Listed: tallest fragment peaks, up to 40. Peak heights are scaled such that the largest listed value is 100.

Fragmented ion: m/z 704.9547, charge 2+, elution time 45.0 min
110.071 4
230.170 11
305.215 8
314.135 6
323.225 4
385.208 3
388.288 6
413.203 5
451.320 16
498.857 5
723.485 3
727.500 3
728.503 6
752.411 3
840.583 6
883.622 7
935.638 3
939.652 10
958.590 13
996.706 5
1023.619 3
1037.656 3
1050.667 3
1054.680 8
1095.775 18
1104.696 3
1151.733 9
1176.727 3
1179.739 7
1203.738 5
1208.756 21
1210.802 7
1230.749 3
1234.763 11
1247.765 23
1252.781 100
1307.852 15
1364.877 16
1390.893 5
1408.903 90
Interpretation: TPDVLK(+304.21)K(+304.21) (confident, 99%)
Monoisotopic mass: 1407.8946 Da
Error: +0.1 ppm
Share of listed intensity explained: 40%
Backbone bonds with an ion: 6 of 6
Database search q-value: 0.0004
Protein's organism: Rattus norvegicus
Precursor neutral mass: 1407.895 Da
Fragment matches:
cleaved tag 305.215
b(3) 314.135
a(4) 385.208
b(4) 413.203
y(1) 451.320
y(2) 883.622
b(6) 958.590
y(3) 996.706
y(4) 1095.775
y(5) 1210.802
y(6) 1307.852
precursor 1408.903

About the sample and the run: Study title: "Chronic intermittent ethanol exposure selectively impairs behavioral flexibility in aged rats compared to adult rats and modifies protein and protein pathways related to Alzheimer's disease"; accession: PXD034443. Derived from Rattus norvegicus. Sample conditions: material: hippocampus; time: young adult (8 weeks old at start); tmt mix: ethanol gavage and water gavage rats; fraction: 4. Enzymatic digestion was performed using trypsin. The mass spectrometer was Q Exactive HF.